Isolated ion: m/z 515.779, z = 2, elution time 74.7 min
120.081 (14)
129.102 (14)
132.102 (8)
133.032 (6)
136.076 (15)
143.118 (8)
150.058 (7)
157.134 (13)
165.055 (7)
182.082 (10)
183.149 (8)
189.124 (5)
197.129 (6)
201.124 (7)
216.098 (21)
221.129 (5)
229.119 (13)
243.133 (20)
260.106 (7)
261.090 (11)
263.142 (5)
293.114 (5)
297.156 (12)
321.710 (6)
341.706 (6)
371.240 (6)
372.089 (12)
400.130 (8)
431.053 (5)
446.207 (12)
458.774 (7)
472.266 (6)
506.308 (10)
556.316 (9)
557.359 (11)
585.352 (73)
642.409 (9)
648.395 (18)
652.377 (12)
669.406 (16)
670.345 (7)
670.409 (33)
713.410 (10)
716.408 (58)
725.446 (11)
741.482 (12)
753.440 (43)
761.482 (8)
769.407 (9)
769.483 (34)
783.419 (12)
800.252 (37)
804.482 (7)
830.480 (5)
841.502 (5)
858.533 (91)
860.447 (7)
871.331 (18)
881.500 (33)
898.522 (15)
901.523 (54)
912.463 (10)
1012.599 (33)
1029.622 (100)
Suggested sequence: RPAFIPAQM (prob. 98%)
Modified residues: none; Calculated monoisotopic mass: 1029.5430 Da; Intensity explained: 21%; Backbone bonds with an ion: 5 of 8; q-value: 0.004; From protein: Galactoside alpha-(1,2)-fucosyltransferase 2 (FUT2, Q10981); Position in protein: 91-99; Organism: Homo sapiens; Observed mass: 1029.543 Da; Residues the ladder does not order: R1-F4
Fragment matches: b(5) = 585.352 | b(7) = 753.440 | b(8) = 881.500 | immonium F = 120.081 | y(4) = 446.207 | a(7) = 725.446 | y(2)-17 = 261.090 | a(5) = 557.359 | y(1) = 150.058 | y(2)-18 = 260.106 | b(4) = 472.266 | b(6)^2 = 341.706

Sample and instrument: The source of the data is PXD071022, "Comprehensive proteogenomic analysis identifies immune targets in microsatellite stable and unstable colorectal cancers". Sample from Homo sapiens. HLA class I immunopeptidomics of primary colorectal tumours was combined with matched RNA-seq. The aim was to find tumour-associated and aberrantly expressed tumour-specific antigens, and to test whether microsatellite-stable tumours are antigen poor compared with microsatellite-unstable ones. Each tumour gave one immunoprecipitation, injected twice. Sample details: material: primary tumor tissue (colon); clinical group: colorectal adenocarcinoma; extract: HLA class I peptides (W6/32 immunoprecipitation). No protease digestion was performed before the peptides were measured. Instrument = Orbitrap Ascend.